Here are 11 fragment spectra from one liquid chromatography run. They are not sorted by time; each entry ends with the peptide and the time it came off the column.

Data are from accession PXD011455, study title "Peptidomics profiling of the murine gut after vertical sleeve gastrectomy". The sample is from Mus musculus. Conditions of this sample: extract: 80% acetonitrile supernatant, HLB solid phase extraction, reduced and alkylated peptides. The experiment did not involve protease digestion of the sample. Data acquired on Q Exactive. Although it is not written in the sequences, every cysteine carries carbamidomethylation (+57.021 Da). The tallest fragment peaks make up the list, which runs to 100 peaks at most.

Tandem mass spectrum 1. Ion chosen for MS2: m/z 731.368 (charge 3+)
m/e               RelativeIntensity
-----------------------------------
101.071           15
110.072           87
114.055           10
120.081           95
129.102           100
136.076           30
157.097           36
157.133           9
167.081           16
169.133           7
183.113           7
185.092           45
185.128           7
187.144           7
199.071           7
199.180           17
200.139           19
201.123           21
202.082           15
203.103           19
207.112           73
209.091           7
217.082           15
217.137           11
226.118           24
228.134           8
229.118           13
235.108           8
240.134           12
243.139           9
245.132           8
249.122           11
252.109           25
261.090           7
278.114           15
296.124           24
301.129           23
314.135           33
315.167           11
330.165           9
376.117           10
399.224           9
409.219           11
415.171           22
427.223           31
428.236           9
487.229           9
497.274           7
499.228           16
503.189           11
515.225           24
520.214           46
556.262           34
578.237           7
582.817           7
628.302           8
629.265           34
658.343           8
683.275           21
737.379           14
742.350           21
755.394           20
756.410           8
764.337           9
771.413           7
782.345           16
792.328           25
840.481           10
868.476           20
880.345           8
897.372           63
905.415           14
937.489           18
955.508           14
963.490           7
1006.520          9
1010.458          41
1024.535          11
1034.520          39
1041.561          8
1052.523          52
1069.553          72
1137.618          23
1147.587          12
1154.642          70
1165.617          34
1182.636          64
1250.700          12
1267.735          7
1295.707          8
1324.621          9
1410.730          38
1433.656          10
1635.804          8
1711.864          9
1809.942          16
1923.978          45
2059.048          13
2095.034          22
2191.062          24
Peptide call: PSELEKALSNLIDVYHNYS
P(correct): 99%
Fragment matches: 110.072 is imm(H), 1069.553 is b10, 1154.642 is a11, 1182.636 is b11, 897.372 is y7, 1052.523 is b10-NH3, 520.214 is y4, 185.092 is b2, 1923.978 is b17, 1010.458 is y8, 157.097 is a2, 556.262 is b5, 1165.617 is b11-NH3, 314.135 is b3, 427.223 is b4, 136.076 is imm(Y), 252.109 is int(HN), 515.225 is int(DVYH), 296.124 is b3-H2O, 301.129 is int(YH), 415.171 is int(YHN), 2095.034 is y18, 201.123 is int(LS), 683.275 is y5, 868.476 is b8, 755.394 is b7, 200.139 is int(KA), 937.489 is b9-H2O, 782.345 is y6, 167.081 is b2-H2O, 1809.942 is b16, 202.082 is int(SN), 278.114 is int(NY), 217.082 is int(SE), 737.379 is b7-H2O, 955.508 is b9, 229.118 is int(ID), 315.167 is int(LSN), 503.189 is y4-NH3, 840.481 is a8, 330.165 is int(SEL), 157.133 is int(AL-CO), 764.337 is y6-H2O, 1324.621 is y11, 399.224 is a4, 228.134 is int(NL), 1041.561 is a10, 880.345 is y7-NH3, 185.128 is int(AL), 199.071 is int(SE-H2O), 183.113 is int(LS-H2O), 578.237 is int(YHNY), 582.817 is b11-H2O^2
RT (min): 74.0

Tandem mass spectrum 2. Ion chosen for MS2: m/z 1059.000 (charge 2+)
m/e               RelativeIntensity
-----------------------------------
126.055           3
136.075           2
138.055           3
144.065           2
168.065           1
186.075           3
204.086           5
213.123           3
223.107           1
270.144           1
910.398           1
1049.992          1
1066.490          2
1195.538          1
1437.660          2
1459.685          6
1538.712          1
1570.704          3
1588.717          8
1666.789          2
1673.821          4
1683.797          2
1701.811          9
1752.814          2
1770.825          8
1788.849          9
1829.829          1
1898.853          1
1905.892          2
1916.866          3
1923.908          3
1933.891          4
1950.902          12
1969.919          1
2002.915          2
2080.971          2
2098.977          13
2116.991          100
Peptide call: LSSYQTNKERHDELSYF
P(correct): 99%
Fragment matches: 2116.991 is parent, 1701.811 is b14, 1788.849 is b15, 1588.717 is b13, 1770.825 is b15-H2O, 1459.685 is b12, 1673.821 is a14, 1933.891 is b16-H2O, 1916.866 is y15, 1570.704 is b13-H2O, 1066.490 is y8, 1683.797 is b14-H2O, 136.075 is imm(Y), 1437.660 is y11, 1666.789 is y13, 1829.829 is y14, 1195.538 is y9, 1898.853 is y15-H2O, 270.144 is b3-H2O, 1538.712 is y12, 1049.992 is parent-H2O^2, 910.398 is y7
RT (min): 38.9

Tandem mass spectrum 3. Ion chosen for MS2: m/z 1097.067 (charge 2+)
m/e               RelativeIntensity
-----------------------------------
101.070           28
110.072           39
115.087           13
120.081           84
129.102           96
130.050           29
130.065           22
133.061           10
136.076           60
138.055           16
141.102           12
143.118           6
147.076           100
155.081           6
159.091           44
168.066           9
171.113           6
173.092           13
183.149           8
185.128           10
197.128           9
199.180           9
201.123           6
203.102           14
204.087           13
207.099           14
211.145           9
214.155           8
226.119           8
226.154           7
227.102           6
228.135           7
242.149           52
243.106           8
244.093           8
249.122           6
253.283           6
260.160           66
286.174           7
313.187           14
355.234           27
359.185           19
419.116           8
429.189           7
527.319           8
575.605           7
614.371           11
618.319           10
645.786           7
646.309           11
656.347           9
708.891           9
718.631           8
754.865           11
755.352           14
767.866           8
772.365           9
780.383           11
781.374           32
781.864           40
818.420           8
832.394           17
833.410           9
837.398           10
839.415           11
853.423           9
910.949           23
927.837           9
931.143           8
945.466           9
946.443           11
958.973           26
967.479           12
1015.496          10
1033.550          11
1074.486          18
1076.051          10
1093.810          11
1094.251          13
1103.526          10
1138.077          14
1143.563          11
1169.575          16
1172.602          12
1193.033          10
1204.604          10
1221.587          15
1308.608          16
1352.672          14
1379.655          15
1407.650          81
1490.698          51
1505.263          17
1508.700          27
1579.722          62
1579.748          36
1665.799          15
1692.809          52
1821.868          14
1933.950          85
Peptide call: MARTWWNQFSVTALQLLQ
P(correct): 99%
Fragment matches: 147.076 is y1, 1933.950 is b16, 120.081 is imm(F), 1407.650 is b11, 260.160 is y2, 242.149 is y2-H2O, 1692.809 is b14, 1490.698 is b12-H2O, 159.091 is imm(W), 781.864 is b13-NH3^2, 1579.748 is b13, 781.374 is b13-H2O^2, 130.050 is y1-NH3, 101.070 is imm(Q), 355.234 is y3-H2O, 1508.700 is b12, 958.973 is b16-NH3^2, 910.949 is b15^2, 359.185 is b3, 1074.486 is b8, 832.394 is b6, 1308.608 is b10, 313.187 is int(ALQ), 173.092 is int(TA), 967.479 is b16^2, 646.309 is b5, 754.865 is b12^2, 946.443 is b7, 618.319 is a5, 185.128 is int(AL), 645.786 is b10-H2O^2, 286.174 is int(TAL), 429.189 is int(WNQ), 155.081 is int(TA-H2O), 201.123 is int(VT)
RT (min): 80.1

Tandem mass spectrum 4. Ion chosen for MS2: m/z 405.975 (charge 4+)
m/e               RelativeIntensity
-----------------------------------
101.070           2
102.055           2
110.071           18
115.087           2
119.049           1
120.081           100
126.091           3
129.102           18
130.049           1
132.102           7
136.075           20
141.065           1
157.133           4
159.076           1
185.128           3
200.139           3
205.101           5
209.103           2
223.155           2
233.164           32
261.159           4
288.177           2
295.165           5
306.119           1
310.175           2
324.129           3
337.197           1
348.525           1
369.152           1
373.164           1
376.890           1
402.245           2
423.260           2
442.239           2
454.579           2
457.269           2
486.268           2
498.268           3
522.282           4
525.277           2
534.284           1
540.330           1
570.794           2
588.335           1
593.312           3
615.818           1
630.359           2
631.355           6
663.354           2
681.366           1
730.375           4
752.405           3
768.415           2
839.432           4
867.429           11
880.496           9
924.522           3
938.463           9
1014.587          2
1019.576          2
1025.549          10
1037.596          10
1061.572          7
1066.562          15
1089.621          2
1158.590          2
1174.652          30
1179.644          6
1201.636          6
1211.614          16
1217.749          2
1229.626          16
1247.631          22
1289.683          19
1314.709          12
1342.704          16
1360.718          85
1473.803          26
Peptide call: FIADHIRHHAKYL
P(correct): 99%
Fragment matches: 120.081 is imm(F), 1360.718 is y11, 233.164 is a2, 1174.652 is y9, 1473.803 is y12, 136.075 is imm(Y), 1289.683 is y10, 110.071 is imm(H), 1342.704 is y11-H2O, 1037.596 is y8, 132.102 is y1, 631.355 is y5, 295.165 is y2, 157.133 is int(IA-CO), 261.159 is b2, 324.129 is int(ADH), 924.522 is y7, 200.139 is int(AK), 185.128 is int(IA), 768.415 is y6, 423.260 is y3, 209.103 is int(HA), 337.197 is int(HAK)
RT (min): 29.9

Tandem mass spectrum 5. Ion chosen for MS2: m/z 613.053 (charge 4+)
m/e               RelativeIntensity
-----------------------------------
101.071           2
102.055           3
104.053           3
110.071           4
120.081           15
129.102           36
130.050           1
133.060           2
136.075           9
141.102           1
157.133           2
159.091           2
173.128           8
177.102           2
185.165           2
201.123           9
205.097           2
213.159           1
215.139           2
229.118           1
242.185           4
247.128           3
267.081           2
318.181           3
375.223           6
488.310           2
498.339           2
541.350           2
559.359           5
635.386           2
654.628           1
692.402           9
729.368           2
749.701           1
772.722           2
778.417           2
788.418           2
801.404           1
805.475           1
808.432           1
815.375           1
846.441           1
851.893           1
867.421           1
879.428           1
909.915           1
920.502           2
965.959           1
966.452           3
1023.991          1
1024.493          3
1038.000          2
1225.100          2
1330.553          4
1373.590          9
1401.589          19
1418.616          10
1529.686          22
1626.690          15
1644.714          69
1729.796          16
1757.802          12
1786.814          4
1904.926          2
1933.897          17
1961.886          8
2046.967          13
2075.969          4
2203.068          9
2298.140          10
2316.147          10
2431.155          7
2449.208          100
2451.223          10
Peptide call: MCRQCFRQYAKDIGFIKLD
P(correct): 99%
Fragment matches: 1644.714 is b12, 1529.686 is b11, 1401.589 is b10, 1933.897 is a15, 1729.796 is a13, 120.081 is imm(F), 1626.690 is b12-H2O, 1757.802 is b13, 2316.147 is b18, 2298.140 is b18-H2O, 1373.590 is a10, 136.075 is imm(Y), 692.402 is y6, 2203.068 is b17, 1961.886 is b15, 375.223 is y3, 1330.553 is b9, 242.185 is int(IK), 247.128 is y2, 318.181 is int(IGF), 104.053 is imm(M), 488.310 is y4, 1225.100 is parent^2, 101.071 is imm(Q), 1038.000 is b16^2, 920.502 is y8, 205.097 is int(GF), 772.722 is b18^3, 177.102 is int(GF-CO), 229.118 is y2-H2O, 654.628 is b15^3, 805.475 is y7
RT (min): 48.7

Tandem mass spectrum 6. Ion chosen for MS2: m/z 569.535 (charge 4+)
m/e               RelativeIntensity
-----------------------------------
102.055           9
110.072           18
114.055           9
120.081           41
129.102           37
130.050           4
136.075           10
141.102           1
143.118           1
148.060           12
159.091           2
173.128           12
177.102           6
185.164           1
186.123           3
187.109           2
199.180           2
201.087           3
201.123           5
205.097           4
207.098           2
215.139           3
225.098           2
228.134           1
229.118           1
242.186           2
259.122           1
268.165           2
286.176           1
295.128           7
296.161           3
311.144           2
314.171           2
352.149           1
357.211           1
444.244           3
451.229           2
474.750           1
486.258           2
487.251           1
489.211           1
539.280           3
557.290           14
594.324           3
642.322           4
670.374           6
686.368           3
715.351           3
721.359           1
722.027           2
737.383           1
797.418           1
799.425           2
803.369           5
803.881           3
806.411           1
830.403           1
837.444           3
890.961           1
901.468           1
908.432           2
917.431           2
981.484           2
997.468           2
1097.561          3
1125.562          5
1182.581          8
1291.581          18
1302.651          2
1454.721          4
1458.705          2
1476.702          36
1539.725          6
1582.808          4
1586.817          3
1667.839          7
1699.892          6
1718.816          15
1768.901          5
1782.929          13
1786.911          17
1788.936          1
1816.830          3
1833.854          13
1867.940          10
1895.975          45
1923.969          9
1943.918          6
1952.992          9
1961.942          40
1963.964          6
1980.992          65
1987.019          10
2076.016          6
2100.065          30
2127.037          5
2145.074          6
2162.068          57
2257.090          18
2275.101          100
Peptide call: [Acetyl]-ASLKDLEGKWRLMESHGFE
P(correct): 99%
Fragment matches: 2275.101 is parent, 1980.992 is b17, 2162.068 is y18, 1895.975 is a16, 120.081 is imm(F), 1961.942 is y16, 1476.702 is y12, 110.072 is imm(H), 1291.581 is y10, 1786.911 is b15, 1718.816 is y14, 557.290 is b5, 1833.854 is y15, 148.060 is y1, 173.128 is int(SL-CO), 114.055 is b1, 1923.969 is b16, 102.055 is imm(E), 1952.992 is a17, 295.128 is y2, 670.374 is b6, 177.102 is int(GF-CO), 1963.964 is b17-NH3, 1699.892 is b14, 1768.901 is b15-H2O, 803.369 is y13^2, 201.123 is int(SL), 205.097 is int(GF), 130.050 is y1-H2O, 201.087 is b2, 1816.830 is y15-NH3, 444.244 is int(SLKD), 296.161 is b3-H2O, 186.123 is int(GK), 539.280 is b5-H2O, 917.431 is y15^2, 314.171 is b3, 981.484 is y16^2, 242.186 is int(LK), 1458.705 is y12-H2O, 799.425 is b7, 225.098 is int(SH), 908.432 is y15-H2O^2, 486.258 is int(KDLE), 159.091 is imm(W), 229.118 is int(DL), 721.359 is y18^3, 286.176 is a3, 489.211 is y4, 357.211 is int(LKD), 352.149 is y3
RT (min): 60.4

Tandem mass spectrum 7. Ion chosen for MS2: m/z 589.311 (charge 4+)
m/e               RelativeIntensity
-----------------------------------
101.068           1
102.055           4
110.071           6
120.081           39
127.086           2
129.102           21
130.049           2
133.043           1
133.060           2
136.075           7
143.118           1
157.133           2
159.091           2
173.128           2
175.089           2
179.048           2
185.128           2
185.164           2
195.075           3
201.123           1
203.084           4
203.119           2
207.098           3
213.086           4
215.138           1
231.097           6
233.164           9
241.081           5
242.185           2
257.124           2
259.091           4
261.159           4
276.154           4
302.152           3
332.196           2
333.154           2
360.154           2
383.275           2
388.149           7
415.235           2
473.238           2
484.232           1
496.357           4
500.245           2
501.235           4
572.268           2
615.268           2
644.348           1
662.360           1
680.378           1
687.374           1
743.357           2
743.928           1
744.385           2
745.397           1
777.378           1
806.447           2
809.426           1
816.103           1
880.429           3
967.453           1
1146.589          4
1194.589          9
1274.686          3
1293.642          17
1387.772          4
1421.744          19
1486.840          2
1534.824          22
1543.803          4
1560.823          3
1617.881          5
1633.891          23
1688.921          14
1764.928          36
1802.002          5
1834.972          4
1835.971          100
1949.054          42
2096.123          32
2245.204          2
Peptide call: EEFLAMVIKVGVASHKDSHKE
P(correct): 99%
Fragment matches: 1835.971 is y17, 1949.054 is y18, 120.081 is imm(F), 1764.928 is y16, 2096.123 is y19, 1633.891 is y15, 1534.824 is y14, 1421.744 is y13, 1293.642 is y12, 1194.589 is y11, 233.164 is int(FL-CO), 388.149 is b3-H2O, 110.071 is imm(H), 231.097 is a2, 241.081 is b2-H2O, 102.055 is a1, 1387.772 is b13, 276.154 is y2, 203.084 is int(AM), 261.159 is int(FL), 259.091 is b2, 501.235 is b4-H2O, 302.152 is int(AMV), 880.429 is y7, 572.268 is b5-H2O, 615.268 is y5, 500.245 is y4, 175.089 is int(AM-CO), 332.196 is int(FLA), 185.128 is int(LA), 743.357 is y6, 242.185 is int(IK), 415.235 is int(LAMV), 157.133 is int(LA-CO), 130.049 is y1-H2O, 484.232 is y8^2, 967.453 is y8
RT (min): 48.9

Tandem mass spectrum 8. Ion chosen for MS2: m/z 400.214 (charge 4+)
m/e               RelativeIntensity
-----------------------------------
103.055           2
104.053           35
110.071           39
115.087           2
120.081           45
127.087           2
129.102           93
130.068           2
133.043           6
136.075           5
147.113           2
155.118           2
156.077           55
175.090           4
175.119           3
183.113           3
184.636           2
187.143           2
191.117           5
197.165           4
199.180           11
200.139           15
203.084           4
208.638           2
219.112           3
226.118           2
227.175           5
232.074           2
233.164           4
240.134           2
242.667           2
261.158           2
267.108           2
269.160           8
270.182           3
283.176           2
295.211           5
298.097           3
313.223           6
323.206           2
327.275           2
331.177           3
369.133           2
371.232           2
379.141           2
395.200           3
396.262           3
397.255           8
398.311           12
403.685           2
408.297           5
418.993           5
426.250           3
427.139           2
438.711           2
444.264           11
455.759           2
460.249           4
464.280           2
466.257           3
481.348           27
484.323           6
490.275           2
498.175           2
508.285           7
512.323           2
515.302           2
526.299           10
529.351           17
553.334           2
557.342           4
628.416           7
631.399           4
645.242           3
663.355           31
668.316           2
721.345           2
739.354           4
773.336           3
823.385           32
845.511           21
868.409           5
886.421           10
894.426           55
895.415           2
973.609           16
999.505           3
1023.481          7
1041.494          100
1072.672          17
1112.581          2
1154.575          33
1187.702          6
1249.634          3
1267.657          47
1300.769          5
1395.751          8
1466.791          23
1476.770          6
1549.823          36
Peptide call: MAKLIFACHEKLH
P(correct): 99%
Fragment matches: 1041.494 is y8, 894.426 is y7, 156.077 is y1, 1267.657 is y10, 120.081 is imm(F), 110.071 is imm(H), 104.053 is imm(M), 1154.575 is y9, 823.385 is y6, 663.355 is y5, 1466.791 is y12, 529.351 is a5, 200.139 is int(AK), 444.264 is b4, 199.180 is int(LI-CO), 526.299 is y4, 1395.751 is y11, 397.255 is y3, 269.160 is y2, 1023.481 is y8-H2O, 508.285 is y4-H2O, 313.223 is int(AKL), 133.043 is imm(C(cam)), 227.175 is int(LI), 191.117 is int(FA-CO), 203.084 is b2, 557.342 is b5, 233.164 is int(IF-CO), 175.090 is a2, 219.112 is int(FA), 426.250 is b4-H2O, 298.097 is int(CH), 395.200 is int(HEK), 331.177 is b3, 267.108 is int(HE), 403.685 is y6-NH3^2, 232.074 is int(AC), 498.175 is int(ACHE), 427.139 is int(CHE), 369.133 is int(ACH), 261.158 is int(IF), 438.711 is y7-H2O^2, 379.141 is int(FAC)
RT (min): 32.1

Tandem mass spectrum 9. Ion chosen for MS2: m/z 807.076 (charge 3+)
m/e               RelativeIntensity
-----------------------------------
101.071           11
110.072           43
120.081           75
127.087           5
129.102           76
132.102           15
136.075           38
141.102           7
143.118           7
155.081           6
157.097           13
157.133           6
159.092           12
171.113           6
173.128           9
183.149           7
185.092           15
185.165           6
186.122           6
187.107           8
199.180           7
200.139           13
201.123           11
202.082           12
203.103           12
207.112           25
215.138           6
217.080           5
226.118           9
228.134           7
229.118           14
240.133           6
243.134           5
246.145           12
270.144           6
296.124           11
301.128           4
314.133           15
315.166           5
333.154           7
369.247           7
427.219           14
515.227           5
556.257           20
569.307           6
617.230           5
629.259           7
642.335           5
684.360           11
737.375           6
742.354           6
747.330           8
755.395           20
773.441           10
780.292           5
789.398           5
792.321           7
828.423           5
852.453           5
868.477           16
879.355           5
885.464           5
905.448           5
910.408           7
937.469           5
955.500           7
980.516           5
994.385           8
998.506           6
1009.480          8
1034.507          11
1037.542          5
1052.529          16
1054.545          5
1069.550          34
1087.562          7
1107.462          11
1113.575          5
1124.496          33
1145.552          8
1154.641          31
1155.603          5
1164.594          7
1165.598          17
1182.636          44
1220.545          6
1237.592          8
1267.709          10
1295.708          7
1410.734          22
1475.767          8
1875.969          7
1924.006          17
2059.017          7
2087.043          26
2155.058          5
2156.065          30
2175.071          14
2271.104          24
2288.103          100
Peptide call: PSELEKALSNLIDVYHNYSNI
P(correct): 99%
Fragment matches: 2288.103 is b20, 1182.636 is b11, 110.072 is imm(H), 136.075 is imm(Y), 1069.550 is b10, 1124.496 is y9, 1154.641 is a11, 2156.065 is b19-H2O, 2087.043 is b18, 2271.104 is b20-NH3, 1410.734 is b13, 556.257 is b5, 755.395 is b7, 1165.598 is b11-NH3, 1924.006 is b17, 1052.529 is b10-NH3, 868.477 is b8, 185.092 is b2, 132.102 is y1, 314.133 is b3, 427.219 is b4, 229.118 is y2-NH3, 200.139 is int(KA), 157.097 is a2, 246.145 is y2, 202.082 is int(SN), 684.360 is b6, 201.123 is int(LS), 296.124 is b3-H2O, 1107.462 is y9-NH3, 173.128 is int(LS-CO), 1237.592 is y10, 1009.480 is y8, 747.330 is y6, 1087.562 is b19^2, 910.408 is y7, 1295.708 is b12, 955.500 is b9, 228.134 is y2-H2O, 215.138 is int(EL-CO), 1220.545 is y10-NH3, 737.375 is b7-H2O, 828.423 is b15-NH3^2, 243.134 is int(EL), 217.080 is int(SE), 515.227 is int(DVYH), 315.166 is y3-H2O, 301.128 is int(YH)
RT (min): 78.2

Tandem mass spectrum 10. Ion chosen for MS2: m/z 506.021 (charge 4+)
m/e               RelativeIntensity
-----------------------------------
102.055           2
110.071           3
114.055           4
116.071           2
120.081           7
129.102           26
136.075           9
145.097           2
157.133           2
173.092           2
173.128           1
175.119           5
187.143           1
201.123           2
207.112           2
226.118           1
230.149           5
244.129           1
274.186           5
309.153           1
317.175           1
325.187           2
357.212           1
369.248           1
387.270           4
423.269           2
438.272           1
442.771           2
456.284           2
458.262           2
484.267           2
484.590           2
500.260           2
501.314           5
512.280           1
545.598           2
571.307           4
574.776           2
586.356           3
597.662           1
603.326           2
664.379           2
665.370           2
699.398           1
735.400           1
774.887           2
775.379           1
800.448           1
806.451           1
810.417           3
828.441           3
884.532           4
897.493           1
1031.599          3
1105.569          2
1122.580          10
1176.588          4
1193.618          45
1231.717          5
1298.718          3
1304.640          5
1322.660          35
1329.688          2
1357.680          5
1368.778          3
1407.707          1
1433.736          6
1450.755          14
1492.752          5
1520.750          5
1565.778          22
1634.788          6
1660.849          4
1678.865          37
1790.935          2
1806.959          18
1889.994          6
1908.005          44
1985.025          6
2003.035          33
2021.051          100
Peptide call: [Acetyl]-ATKIDKEACRAAYNLVR
P(correct): 99%
Fragment matches: 2021.051 is parent, 1193.618 is y10, 1908.005 is y16, 1678.865 is y14, 1322.660 is y11, 1565.778 is y13, 1806.959 is y15, 1450.755 is y12, 1122.580 is y9, 136.075 is imm(Y), 1634.788 is b14, 1889.994 is y16-H2O, 1433.736 is y12-NH3, 1357.680 is b12, 175.119 is y1, 230.149 is int(TK), 501.314 is y4, 1492.752 is a13, 1520.750 is b13, 1304.640 is y11-H2O, 274.186 is y2, 114.055 is b1, 387.270 is y3, 1176.588 is y10-NH3, 1660.849 is y14-H2O, 571.307 is b5, 828.441 is b7, 325.187 is b3-H2O, 664.379 is y5, 774.887 is y13-NH3^2, 102.055 is imm(E), 1329.688 is a12, 456.284 is b4, 458.262 is int(TKID), 545.598 is b14^3, 438.272 is b4-H2O, 357.212 is int(KID), 806.451 is y7, 800.448 is a7, 699.398 is b6, 244.129 is int(DK)
RT (min): 43.4

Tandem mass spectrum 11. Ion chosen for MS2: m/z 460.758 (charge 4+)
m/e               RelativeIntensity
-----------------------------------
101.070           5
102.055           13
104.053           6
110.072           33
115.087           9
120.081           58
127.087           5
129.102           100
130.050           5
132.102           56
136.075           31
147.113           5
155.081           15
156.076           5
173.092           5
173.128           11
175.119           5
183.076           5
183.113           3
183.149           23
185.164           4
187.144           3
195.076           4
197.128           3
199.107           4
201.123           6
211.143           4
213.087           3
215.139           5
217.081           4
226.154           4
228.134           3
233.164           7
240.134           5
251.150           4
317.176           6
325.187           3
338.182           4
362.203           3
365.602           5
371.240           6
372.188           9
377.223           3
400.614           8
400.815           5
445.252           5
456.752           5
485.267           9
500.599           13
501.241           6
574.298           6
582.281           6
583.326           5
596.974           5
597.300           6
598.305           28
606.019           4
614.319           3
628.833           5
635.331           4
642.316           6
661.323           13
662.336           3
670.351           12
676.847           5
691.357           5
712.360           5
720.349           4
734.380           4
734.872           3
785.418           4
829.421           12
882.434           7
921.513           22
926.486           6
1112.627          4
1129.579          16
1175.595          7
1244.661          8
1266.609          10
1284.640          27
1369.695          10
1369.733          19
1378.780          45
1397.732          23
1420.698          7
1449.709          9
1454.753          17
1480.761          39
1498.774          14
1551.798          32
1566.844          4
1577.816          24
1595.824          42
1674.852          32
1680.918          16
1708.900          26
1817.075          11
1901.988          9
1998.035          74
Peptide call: KGADINAPDKHHITPLL
P(correct): 99%
Fragment matches: 120.081 is b3-H2O^2, 132.102 is y1, 1595.824 is b15, 1480.761 is b14-H2O, 110.072 is imm(H), 1284.640 is b12, 1708.900 is b16, 1577.816 is b15-H2O, 1397.732 is b13, 1369.733 is a13, 1680.918 is a16, 1129.579 is b11-H2O, 1498.774 is b14, 670.351 is b7, 485.267 is b5, 372.188 is b4, 882.434 is b9, 582.281 is b6-NH3, 574.298 is b11^2, 240.134 is b3-NH3, 1566.844 is y14-NH3
RT (min): 36.5